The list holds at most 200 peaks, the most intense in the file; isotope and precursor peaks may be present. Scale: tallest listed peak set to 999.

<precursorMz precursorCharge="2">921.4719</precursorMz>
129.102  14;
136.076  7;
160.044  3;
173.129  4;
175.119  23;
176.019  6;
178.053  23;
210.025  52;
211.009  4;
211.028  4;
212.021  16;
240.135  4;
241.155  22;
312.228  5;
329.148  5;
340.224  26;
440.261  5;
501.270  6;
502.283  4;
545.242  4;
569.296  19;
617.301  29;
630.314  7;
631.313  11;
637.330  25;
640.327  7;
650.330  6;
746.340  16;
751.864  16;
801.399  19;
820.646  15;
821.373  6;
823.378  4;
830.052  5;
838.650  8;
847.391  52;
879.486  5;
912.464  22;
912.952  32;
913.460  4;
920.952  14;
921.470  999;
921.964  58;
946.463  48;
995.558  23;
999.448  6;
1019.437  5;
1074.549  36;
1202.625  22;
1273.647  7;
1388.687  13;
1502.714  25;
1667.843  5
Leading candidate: (+27.99)-VLVNDAQKVTEGQQER
Est. probability: 90%
Mods: formylation on the N-terminus
Chemical formula: C76H128N24O29
Calculated monoisotopic mass: 1840.9279 Da
Mass error: +0.7 ppm
Intensity explained: 86%
Cleavages seen: 11 of 15
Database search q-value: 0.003
Protein match: Transcription intermediary factor 1-beta (TRIM28, Q13263)
Location: 312-327
Protein's organism: Homo sapiens
Observed mass: 1840.929 Da
Order not shown by the fragments: V1-L2, G12-E15
Identified fragments: y1 175.119 | b2 241.155 | a3 312.228 | internal VND 329.148 | b3 340.224 | b5 569.296 | y5 617.301 | y11²⁺ 637.330 | b6 640.327 | y6 746.340 | y13²⁺ 751.864 | y14²⁺ 801.399 | y7 847.391 | p-H2O²⁺ 912.464 | p-NH3²⁺ 912.952 | p-NH3²⁺+i 913.460 | p²⁺ 921.470 | p²⁺+i 921.964 | y8 946.463 | b9 995.558 | y9 1074.549 | y10 1202.625 | y11 1273.647 | y12 1388.687 | y13 1502.714 | b15 1667.843

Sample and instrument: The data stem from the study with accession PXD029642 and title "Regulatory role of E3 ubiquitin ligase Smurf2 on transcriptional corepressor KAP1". Sample origin: Homo sapiens. Sample details: strain: HEK293T; material: cells; genotype: FLAG-KAP1 overexpression. Proteins were cut into peptides with trypsin. MS2 spectra: HCD, acquired on Q Exactive.